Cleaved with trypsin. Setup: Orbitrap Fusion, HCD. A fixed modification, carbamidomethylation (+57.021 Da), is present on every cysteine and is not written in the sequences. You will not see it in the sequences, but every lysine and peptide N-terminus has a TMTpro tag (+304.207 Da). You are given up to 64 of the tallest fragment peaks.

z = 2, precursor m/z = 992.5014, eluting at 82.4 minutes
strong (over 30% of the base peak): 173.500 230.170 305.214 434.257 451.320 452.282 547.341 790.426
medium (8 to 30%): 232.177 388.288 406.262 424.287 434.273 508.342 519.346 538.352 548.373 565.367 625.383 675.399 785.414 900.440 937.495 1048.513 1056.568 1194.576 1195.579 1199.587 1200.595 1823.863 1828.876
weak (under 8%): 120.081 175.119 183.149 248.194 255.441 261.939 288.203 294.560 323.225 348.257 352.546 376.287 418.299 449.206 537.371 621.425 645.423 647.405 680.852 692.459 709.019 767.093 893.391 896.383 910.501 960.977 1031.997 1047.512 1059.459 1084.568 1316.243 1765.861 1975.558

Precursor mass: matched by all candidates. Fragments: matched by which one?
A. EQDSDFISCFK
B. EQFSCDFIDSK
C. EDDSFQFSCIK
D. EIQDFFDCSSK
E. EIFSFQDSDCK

D, i.e. EIQDFFDCSSK.

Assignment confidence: 0.99
Ions assigned:
m/z 120.081: imm F
m/z 305.214: intact tag
m/z 406.262: a1
m/z 434.257: b1
m/z 451.320: y1
m/z 519.346: a2
m/z 538.352: y2
m/z 547.341: b2
m/z 625.383: y3
m/z 647.405: a3
m/z 675.399: b3
m/z 785.414: y4
m/z 790.426: b4
m/z 900.440: y5
m/z 937.495: b5
m/z 1047.512: y6
m/z 1048.513: y6 13C
m/z 1056.568: a6
m/z 1084.568: b6
m/z 1194.576: y7
m/z 1199.587: b7
m/z 1200.595: b7 13C